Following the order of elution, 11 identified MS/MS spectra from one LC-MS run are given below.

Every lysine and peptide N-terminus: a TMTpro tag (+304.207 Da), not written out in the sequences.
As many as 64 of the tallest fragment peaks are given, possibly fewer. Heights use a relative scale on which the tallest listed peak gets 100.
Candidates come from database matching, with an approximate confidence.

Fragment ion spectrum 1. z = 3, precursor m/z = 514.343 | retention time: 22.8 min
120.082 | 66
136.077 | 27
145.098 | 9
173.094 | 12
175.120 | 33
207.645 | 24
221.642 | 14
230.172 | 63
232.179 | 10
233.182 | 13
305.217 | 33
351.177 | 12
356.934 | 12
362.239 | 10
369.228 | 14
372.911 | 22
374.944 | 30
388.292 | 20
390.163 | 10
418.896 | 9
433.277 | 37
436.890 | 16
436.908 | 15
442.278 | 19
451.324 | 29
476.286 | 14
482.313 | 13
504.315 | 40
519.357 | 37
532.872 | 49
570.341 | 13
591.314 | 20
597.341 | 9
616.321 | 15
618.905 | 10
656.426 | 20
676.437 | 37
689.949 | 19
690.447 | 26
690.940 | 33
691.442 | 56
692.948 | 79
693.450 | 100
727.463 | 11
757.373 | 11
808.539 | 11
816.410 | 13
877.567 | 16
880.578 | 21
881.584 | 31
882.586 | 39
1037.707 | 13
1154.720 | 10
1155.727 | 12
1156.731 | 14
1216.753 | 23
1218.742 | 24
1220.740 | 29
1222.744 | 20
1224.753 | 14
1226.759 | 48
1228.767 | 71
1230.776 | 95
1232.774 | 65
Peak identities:
- y1 +K, 451.324
- y4 +PGK, 1037.707
- y4++, 519.357
- b1 +G, 362.239
- b2 +A, 433.277
- b3 +A, 504.315
- tag ion, 305.217
Proposed peptide: GAAPGKK
Chance of being right: 85%
Close rivals: none
Cleavages seen: 4 of 6
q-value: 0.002

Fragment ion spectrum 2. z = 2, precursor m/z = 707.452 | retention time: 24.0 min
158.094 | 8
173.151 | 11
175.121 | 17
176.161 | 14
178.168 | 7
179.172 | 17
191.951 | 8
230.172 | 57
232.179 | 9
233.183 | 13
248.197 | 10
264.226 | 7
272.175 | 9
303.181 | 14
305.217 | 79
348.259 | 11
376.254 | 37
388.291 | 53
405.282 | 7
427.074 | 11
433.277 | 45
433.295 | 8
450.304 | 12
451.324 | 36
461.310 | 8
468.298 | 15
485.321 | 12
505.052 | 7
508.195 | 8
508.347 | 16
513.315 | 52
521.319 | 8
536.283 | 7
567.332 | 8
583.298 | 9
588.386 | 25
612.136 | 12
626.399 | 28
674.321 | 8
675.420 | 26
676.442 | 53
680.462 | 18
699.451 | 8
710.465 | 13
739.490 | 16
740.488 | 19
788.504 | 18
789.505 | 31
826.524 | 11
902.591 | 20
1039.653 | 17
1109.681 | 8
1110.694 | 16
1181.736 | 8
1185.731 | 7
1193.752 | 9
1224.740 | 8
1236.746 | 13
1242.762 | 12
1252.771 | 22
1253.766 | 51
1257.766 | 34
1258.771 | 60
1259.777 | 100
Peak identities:
- y1 +K, 451.324
- y2 +H, 588.386
- y3 +S, 675.420
- y4 +L, 788.504
- b1 +A, 376.254
- b2 +H, 513.315
- b3 +I, 626.399
- b4 +L, 739.490
- b5 +S, 826.524
- a1, 348.259
- a2, 485.321
- tag ion, 305.217
Proposed peptide: AHILSHK
Chance of being right: 98%
Close rivals: none
Cleavages seen: 6 of 6
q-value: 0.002

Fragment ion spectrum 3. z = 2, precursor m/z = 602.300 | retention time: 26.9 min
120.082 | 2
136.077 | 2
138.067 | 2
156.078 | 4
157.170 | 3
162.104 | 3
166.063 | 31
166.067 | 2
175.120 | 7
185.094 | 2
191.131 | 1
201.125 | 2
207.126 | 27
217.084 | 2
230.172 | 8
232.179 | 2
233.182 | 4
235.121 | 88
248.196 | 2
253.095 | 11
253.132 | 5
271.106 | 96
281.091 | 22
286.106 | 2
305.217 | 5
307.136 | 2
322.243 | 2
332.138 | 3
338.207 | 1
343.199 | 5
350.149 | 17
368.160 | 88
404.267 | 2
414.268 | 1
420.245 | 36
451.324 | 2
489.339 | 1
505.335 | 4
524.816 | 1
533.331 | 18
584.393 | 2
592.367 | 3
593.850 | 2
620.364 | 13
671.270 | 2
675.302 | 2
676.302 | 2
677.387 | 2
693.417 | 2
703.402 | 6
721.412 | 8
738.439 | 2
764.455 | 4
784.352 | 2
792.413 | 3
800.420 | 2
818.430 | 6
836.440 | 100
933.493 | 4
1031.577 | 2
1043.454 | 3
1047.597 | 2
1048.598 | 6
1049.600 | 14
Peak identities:
- y2 +HD, 271.106
- y3 +P, 368.160
- y6 +STD, 671.270
- y7 +I, 784.352
- b1 +D, 420.245
- b2 +I, 533.331
- b3 +S, 620.364
- b4 +T, 721.412
- b5 +D, 836.440
- b6 +P, 933.493
- y2-H2O, 253.095
- y3-H2O, 350.149
- b4-H2O, 703.402
- b5-H2O, 818.430
- a2, 505.335
- a3, 592.367
- a4, 693.417
- internal-IS, 201.125
- internal-PH-CO, 207.126
- internal-TD, 217.084
- internal-PH, 235.121
- tag ion, 305.217
Proposed peptide: DISTDPHD
Chance of being right: 98%
Close rivals: none
Cleavages seen: 6 of 7
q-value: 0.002

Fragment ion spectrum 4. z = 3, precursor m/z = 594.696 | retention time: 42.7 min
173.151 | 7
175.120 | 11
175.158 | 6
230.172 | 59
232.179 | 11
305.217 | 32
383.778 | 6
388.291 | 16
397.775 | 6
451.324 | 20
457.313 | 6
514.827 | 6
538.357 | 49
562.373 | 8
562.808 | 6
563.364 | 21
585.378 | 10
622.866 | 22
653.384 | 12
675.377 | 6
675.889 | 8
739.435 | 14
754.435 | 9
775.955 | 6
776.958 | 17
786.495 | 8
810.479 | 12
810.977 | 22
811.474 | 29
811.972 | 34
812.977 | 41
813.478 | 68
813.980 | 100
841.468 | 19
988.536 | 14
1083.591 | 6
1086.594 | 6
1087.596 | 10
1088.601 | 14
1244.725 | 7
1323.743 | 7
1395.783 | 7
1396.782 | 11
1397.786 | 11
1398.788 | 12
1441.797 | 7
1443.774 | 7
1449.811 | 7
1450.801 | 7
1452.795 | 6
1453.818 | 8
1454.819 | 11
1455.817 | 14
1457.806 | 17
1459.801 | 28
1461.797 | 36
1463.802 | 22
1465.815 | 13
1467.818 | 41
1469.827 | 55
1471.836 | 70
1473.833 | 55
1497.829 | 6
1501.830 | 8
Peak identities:
- y1 +K, 451.324
- y2 +S, 538.357
- y3 +D, 653.384
- y4 +T, 754.435
- y5 +S, 841.468
- y6 +F, 988.536
- b2++ +GK, 397.775
- b4++ +FS, 514.827
- b6 +TD, 1244.725
- b6++, 622.866
- tag ion, 305.217
Proposed peptide: GKFSTDSK
Chance of being right: 90%
Close rivals: none
Cleavages seen: 6 of 7
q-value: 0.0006

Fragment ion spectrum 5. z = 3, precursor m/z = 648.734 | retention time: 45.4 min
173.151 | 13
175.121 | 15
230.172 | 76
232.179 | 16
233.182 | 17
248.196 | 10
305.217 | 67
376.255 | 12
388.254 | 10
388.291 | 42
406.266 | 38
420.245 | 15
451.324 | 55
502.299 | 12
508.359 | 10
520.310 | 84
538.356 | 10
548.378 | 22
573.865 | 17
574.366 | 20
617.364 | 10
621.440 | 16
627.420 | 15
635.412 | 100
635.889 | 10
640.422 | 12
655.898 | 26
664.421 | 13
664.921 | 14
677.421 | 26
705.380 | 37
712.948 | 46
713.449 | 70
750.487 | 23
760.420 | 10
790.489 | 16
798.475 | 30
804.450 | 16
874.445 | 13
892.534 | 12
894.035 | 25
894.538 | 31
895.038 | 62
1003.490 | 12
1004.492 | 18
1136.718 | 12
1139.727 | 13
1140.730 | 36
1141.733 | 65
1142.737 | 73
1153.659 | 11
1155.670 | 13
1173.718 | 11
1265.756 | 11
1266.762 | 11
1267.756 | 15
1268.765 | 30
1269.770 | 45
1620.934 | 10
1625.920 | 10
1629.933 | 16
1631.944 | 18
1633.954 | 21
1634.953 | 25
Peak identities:
- y1 +K, 451.324
- y2 +S, 538.356
- y3 +P, 635.412
- y4 +Y, 798.475
- y6++ +PK, 664.421
- y7++ +P, 712.948
- b1 +T, 406.266
- b2 +N, 520.310
- b3 +P, 617.364
- b5++ +PK, 573.865
- b2-H2O, 502.299
- internal-PPK, 627.420
- internal-PPKY, 790.489
- tag ion, 305.217
- b5++ isotope, 574.366
- y6++ isotope, 664.921
- y7++ isotope, 713.449
Proposed peptide: TNPPKYPSK
Chance of being right: 99%
Close rivals: none
Cleavages seen: 7 of 8
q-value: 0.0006

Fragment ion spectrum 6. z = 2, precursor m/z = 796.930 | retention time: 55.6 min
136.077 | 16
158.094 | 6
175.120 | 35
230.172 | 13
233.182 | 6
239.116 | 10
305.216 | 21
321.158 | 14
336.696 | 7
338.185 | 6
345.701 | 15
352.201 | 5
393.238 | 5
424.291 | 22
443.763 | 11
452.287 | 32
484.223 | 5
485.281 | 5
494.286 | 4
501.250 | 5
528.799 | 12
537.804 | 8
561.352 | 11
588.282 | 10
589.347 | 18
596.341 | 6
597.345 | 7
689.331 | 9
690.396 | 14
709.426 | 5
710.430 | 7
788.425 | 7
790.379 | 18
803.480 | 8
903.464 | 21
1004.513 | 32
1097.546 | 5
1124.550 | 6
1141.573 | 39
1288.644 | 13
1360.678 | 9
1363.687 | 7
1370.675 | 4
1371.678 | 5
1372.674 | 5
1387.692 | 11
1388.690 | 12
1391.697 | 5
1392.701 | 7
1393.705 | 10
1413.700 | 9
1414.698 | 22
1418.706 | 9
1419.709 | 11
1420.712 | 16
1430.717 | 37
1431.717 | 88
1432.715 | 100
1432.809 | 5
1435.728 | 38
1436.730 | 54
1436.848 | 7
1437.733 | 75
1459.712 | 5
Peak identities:
- y1 +R, 175.120
- y2 +Y, 338.185
- y3 +Y, 501.250
- y4 +S, 588.282
- y5 +T, 689.331
- y6 +T, 790.379
- y7 +I, 903.464
- y8 +T, 1004.513
- y9 +H, 1141.573
- b1 +F, 452.287
- b2 +H, 589.347
- b3 +T, 690.396
- b4 +I, 803.480
- y1-NH3, 158.094
- y2-NH3, 321.158
- y3-NH3, 484.223
- y9-NH3, 1124.550
- b5-H2O++, 443.763
- b6-H2O++, 494.286
- b7-H2O++, 537.804
- a1, 424.291
- a2, 561.352
- internal-HTI, 352.201
- Imm-Y, 136.077
- tag ion, 305.216
Proposed peptide: FHTITTSYYR
Chance of being right: 99%
Close rivals: none
Cleavages seen: 9 of 9
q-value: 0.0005

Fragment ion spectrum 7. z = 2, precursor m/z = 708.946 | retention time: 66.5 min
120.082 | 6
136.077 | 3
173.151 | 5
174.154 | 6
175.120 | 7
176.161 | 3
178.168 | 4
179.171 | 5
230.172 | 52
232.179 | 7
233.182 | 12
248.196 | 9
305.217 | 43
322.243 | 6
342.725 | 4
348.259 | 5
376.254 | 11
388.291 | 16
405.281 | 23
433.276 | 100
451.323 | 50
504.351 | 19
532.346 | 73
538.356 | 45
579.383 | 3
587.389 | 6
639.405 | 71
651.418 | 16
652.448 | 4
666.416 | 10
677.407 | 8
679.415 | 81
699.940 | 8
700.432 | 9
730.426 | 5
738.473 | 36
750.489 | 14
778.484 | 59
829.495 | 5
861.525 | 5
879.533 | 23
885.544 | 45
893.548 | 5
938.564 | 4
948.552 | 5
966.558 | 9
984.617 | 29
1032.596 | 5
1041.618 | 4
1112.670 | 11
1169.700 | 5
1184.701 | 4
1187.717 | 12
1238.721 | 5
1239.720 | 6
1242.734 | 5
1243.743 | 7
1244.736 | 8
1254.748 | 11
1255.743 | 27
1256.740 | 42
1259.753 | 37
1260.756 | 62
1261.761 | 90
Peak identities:
- y1 +K, 451.323
- y2 +S, 538.356
- y3 +T, 639.405
- y4 +V, 738.473
- y5 +F, 885.544
- y6 +V, 984.617
- b1 +Q, 433.276
- b2 +V, 532.346
- b3 +F, 679.415
- b4 +V, 778.484
- b5 +T, 879.533
- b6 +S, 966.558
- b5-H2O, 861.525
- b6-H2O, 948.552
- a1, 405.281
- a2, 504.351
- a3, 651.418
- a4, 750.489
- prec-H2O++, 699.940
- prec-NH3++, 700.432
- Imm-F, 120.082
- tag ion, 305.217
Proposed peptide: QVFVTSK
Chance of being right: 99%
Close rivals: none
Cleavages seen: 6 of 6
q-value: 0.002

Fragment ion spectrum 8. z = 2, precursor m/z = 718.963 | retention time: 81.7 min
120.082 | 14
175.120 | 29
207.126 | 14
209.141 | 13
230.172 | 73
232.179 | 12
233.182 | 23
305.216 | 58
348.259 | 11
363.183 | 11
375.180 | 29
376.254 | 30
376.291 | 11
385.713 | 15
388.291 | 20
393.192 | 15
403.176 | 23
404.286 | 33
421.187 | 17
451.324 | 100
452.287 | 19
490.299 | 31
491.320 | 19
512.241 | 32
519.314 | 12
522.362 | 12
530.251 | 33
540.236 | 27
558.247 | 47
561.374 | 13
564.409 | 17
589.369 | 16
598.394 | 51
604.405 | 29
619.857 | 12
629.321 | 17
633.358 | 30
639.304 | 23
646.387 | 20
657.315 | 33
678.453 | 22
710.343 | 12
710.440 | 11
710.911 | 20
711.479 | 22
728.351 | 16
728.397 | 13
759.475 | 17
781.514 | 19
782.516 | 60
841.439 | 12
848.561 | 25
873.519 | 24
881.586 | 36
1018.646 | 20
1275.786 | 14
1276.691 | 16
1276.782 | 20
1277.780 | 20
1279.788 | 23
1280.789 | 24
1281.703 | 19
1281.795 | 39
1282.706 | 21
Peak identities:
- y1 +K, 451.324
- y2 +L, 564.409
- y3 +N, 678.453
- y5 +GL, 848.561
- b1 +A, 376.254
- b2 +N, 490.299
- b3 +V, 589.369
- b4 +G, 646.387
- b5 +L, 759.475
- b6 +N, 873.519
- a1, 348.259
- a3, 561.374
- tag ion, 305.216
Proposed peptide: ANVGLNLK
Chance of being right: 99%
Close rivals: none
Cleavages seen: 7 of 7
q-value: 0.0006

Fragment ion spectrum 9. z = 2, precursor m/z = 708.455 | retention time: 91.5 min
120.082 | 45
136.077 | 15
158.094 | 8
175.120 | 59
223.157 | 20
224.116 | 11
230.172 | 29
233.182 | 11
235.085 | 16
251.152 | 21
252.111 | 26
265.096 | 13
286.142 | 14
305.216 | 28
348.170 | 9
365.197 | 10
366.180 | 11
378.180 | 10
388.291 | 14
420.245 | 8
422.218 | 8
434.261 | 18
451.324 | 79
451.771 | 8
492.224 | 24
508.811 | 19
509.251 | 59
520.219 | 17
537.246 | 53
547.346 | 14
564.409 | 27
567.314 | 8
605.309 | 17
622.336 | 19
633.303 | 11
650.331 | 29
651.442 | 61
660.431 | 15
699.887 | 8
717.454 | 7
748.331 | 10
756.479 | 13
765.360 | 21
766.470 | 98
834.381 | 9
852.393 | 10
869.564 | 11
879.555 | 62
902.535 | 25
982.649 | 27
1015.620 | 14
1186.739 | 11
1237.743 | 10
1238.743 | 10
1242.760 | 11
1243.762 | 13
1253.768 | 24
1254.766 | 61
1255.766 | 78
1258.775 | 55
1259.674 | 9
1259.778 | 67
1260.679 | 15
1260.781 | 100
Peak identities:
- y1 +R, 175.120
- y7, 756.479
- y8 +L, 869.564
- y9 +L, 982.649
- b1 +E, 434.261
- b2 +L, 547.346
- b3 +L, 660.431
- b4 +G, 717.454
- b6 +QG, 902.535
- b7 +L, 1015.620
- y1-NH3, 158.094
- tag ion, 305.216
Proposed peptide: ELLGQGLLLR
Chance of being right: 90%
Close rivals: none
Cleavages seen: 7 of 9
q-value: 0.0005

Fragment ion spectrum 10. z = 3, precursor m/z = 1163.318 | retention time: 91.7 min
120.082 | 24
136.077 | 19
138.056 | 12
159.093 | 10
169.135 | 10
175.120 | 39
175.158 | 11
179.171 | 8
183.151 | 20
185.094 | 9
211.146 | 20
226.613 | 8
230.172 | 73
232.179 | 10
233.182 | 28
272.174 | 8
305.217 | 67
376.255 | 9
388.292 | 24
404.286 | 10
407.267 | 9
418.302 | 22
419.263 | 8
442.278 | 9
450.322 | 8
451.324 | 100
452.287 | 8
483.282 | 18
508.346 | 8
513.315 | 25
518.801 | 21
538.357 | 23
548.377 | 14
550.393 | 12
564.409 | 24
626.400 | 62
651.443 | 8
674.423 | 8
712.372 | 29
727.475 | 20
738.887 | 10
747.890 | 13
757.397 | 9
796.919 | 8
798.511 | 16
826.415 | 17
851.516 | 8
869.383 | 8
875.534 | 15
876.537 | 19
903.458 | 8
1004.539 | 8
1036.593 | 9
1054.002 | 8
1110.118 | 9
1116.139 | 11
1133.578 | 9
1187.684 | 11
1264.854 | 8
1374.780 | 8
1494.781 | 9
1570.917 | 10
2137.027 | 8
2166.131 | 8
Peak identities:
- y1 +K, 451.324
- y2 +L, 564.409
- y3 +Y, 727.475
- y4 +A, 798.511
- y7 +QNF, 1187.684
- b1 +H, 442.278
- b2 +A, 513.315
- b3 +L, 626.400
- b6 +PAG, 851.516
- b8++ +GG, 483.282
- b9 +A, 1036.593
- b9++, 518.801
- b14++, 712.372
- b15 +A, 1494.781
- b15++, 747.890
- b15-H2O++, 738.887
- Imm-F, 120.082
- Imm-Y, 136.077
- tag ion, 305.217
Proposed peptide: HALPAGGGAAGSGDAPLLTPVSVQNFAYLK
Chance of being right: 90%
Close rivals: none
Cleavages seen: 13 of 29
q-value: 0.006

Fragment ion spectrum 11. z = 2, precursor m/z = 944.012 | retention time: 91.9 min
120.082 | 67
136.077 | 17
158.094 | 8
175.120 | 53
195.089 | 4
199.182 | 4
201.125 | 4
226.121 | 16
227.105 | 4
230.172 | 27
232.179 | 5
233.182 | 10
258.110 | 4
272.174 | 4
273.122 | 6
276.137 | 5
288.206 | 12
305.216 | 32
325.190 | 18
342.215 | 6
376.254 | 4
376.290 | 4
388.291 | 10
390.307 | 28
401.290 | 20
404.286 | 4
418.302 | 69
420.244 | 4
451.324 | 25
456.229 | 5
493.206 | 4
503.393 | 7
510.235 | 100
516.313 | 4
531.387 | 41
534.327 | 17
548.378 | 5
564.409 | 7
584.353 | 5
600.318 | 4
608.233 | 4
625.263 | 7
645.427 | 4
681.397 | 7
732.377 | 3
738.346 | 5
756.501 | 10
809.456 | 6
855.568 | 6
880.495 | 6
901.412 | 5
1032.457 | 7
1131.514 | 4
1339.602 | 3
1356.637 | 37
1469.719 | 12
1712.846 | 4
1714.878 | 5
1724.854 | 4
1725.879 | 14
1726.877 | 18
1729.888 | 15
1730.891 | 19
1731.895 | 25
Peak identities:
- y1 +R, 175.120
- y4 +GYD, 510.235
- y5 +D, 625.263
- y6 +L, 738.346
- y7 +Y, 901.412
- y8 +M, 1032.457
- y9 +V, 1131.514
- y11 +PQ, 1356.637
- y12 +L, 1469.719
- b1 +L, 418.302
- b2 +L, 531.387
- b4 +PQ, 756.501
- b5 +V, 855.568
- y1-NH3, 158.094
- y2-NH3, 273.122
- y4-NH3, 493.206
- y5-NH3, 608.233
- y11-NH3, 1339.602
- a1, 390.307
- a2, 503.393
- internal-PQ, 226.121
- internal-PQV, 325.190
- internal-PQVM, 456.229
- internal-PQVMYL, 732.377
- Imm-Y, 136.077
- tag ion, 305.216
Proposed peptide: LLPQVMYLDGYDR
Chance of being right: 99%
Close rivals: none
Cleavages seen: 9 of 12
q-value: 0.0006

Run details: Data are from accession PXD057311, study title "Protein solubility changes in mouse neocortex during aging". Species sampled: Mus musculus. Conditions of this sample: run type: fraction series; material: neocortex; fraction: basic pH fraction 20. The protein sample was treated with trypsin for digestion. Instrument = Orbitrap Exploris 480; fragmentation = HCD.